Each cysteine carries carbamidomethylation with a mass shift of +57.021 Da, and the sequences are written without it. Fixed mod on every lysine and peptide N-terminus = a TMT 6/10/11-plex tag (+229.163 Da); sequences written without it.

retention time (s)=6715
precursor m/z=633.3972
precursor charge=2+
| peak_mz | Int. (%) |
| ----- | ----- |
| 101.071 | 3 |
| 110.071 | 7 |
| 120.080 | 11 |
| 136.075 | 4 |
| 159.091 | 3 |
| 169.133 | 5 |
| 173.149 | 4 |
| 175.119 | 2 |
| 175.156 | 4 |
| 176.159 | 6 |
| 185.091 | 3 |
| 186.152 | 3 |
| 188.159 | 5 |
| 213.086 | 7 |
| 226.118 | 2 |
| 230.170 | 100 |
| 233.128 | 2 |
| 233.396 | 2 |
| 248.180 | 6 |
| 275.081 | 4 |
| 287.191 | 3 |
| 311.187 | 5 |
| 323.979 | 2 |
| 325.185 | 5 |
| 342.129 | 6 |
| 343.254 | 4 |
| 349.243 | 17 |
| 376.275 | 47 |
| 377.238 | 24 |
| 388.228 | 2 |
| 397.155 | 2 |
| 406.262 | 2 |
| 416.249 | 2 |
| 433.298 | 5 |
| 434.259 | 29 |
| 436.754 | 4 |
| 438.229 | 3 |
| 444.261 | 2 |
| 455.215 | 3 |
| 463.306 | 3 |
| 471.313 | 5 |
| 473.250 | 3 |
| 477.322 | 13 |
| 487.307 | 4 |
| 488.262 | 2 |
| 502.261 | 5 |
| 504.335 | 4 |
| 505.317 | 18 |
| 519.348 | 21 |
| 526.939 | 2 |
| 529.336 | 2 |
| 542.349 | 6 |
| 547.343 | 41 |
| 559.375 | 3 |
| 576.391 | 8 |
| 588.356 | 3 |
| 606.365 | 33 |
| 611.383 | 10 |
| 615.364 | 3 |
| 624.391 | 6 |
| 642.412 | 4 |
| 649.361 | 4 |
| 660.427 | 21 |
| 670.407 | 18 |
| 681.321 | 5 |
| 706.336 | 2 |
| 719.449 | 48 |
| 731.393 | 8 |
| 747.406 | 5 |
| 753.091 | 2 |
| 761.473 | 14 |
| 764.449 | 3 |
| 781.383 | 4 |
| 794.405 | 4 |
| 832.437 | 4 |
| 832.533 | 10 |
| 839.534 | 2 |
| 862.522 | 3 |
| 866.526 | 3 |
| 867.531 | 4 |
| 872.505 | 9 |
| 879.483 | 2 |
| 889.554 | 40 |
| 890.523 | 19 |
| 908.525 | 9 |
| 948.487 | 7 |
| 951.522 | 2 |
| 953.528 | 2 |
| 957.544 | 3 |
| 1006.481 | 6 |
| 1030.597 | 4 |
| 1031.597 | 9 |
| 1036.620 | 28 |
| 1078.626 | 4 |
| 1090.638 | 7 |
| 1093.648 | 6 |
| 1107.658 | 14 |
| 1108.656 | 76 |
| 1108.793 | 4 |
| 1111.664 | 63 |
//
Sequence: FGILTEK 99%
Modifications: only the fixed ones | Chemical formula: C54[13C]8H102N10[15N]2O15 | Monoisotopic mass: 1264.7797 Da | Error: +0.1 ppm | Species: Felis catus
Annotated peaks: imm F = 120.080, whole tag = 230.170, a1 = 349.243, y1 = 376.275, b1 = 377.238, a2 = 406.262, b2-H2O = 416.249, b2 = 434.259, y2-H2O = 487.307, y2 = 505.317, a3 = 519.348, b3-H2O = 529.336, b3 = 547.343, y3-H2O = 588.356, y3 = 606.365, p-H2O²⁺ = 624.391, b4-H2O = 642.412, b4 = 660.427, y4 = 719.449, b5 = 761.473, y5 = 832.533, a6 = 862.522, b6-H2O = 872.505, y6 = 889.554, b6 = 890.523

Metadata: Source organism: Felis catus. Experimental condition: material: kidney cortex. For digestion, trypsin was used. The measurements were made on Orbitrap Fusion Lumos.